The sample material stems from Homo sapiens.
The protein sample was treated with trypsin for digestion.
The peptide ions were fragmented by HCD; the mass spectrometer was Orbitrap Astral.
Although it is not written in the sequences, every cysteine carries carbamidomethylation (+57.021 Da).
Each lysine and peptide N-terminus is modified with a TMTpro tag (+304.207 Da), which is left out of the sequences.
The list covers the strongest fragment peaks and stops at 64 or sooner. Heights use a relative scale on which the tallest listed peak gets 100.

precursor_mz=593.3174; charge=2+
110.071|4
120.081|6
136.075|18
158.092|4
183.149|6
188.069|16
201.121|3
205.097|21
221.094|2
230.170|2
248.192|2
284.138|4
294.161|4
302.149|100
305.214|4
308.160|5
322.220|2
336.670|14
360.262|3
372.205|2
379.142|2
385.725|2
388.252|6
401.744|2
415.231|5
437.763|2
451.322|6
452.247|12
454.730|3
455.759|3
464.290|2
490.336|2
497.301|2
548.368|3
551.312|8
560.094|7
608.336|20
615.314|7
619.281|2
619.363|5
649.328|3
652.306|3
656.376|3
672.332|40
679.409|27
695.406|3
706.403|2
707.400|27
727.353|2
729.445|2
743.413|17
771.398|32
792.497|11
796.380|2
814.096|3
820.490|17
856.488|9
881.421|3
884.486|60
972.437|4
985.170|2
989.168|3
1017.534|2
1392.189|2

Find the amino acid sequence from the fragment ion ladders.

For the precursor at m/z 593.3174 in charge state 2+, the neutral mass is 1184.620 Da.

y series, reading in from the C-terminus, initial value water plus a proton (19.018):
y1 205.097: +186.079 = W
y2 302.149: +97.052 = P
y3 415.231: +113.082 = L/I
Remainder from the last y ion to MH+: 770.40 = an unassigned stretch

Reading from the N-terminal end, the b series starts at a proton (1.007):
b1 452.247: +451.240 = M(+15.99) with the terminal +304.21
b2 615.314: +163.067 = Y
b3 672.332: +57.018 = G
b4 771.398: +99.066 = V
b5 884.486: +113.088 = L/I
Taking water and the last b ion from MH+ leaves 283.13 = a mass that would fit P + W

The sequence assigned to this spectrum is M[+15.9949]YGVLPW, and its computed mass is 1184.622 Da. Note that the steps do not separate L from I.

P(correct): 99%
Ion assignments: 136.075 is immonium Y, 205.097 is y1, 221.094 is internal YG, 284.138 is y2-H2O, 302.149 is y2, 305.214 is intact tag, 415.231 is y3, 452.247 is b1, 551.312 is b2-CH4SO, 608.336 is b3-CH4SO, 615.314 is b2, 672.332 is b3, 707.400 is b4-CH4SO, 771.398 is b4, 820.490 is b5-CH4SO, 856.488 is a5, 884.486 is b5